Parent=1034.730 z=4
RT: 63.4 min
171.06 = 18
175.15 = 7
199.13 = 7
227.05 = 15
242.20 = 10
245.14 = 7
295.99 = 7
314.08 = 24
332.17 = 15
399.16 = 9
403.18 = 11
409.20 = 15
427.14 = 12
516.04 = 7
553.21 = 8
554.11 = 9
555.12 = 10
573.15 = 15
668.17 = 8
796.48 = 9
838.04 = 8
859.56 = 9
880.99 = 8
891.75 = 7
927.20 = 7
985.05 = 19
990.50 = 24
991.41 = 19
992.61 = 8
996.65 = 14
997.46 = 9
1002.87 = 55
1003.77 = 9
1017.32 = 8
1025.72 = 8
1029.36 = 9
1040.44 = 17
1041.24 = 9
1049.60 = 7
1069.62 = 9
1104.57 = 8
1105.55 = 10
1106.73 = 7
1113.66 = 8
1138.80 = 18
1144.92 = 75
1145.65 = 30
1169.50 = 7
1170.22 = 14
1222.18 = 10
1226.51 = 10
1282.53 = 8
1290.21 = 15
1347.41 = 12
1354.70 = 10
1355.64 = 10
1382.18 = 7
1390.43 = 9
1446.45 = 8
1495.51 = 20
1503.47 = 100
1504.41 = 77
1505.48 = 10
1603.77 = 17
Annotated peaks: 175.15 y1; 553.21 y4; 668.17 y5; 796.48 y6; 990.50 y8; 1105.55 y9; 1347.41 y11; 880.99 y15++; 985.05 y17++; 1113.66 y19++; 1170.22 y20++; 1226.51 y21++; 1390.43 y24++; 1503.47 y26++; 1002.87 y26+++; 1603.77 y28++; 1069.62 y28+++; 1144.92 y30+++; 171.06 b2; 242.20 b3; 573.15 b6; 1017.32 b10; 1104.57 y19-H2O++; 555.12 b6-H2O; 1040.44 y18-H2O++ or y27+++; 1106.73 y9 M+1
First choice: AVASEDMPESLPEAEQLLQQ(deam)HAGIKDEIDGHQDSYQR
How sure: about even, 60%
Other candidates: AVASEDMPESLPEAEQLLQ(deam)QHAGIKDEIDGHQDSYQR [less likely, 20%]; AVASEDMPESLPEAEQLLQQHAGIKDEIDGHQDSYQR isolated at M+1 [less likely, 5%]
Protein: Spectrin beta chain, erythrocytic (SPTB, P11277) | Residues: 1083-1119 | Organism: Homo sapiens

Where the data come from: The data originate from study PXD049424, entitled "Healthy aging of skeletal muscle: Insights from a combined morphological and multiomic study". In terms of species, the sample is from Homo sapiens. The sample: material: skeletal muscle biopsy; clinical group: healthy (no neuromuscular disorder); extract: whole tissue protein lysate, tryptic digest. Protease for the digest: trypsin. Instrument = Orbitrap Fusion Lumos; fragmentation = HCD. MS2 resolution: low (0.5 m/z tolerance).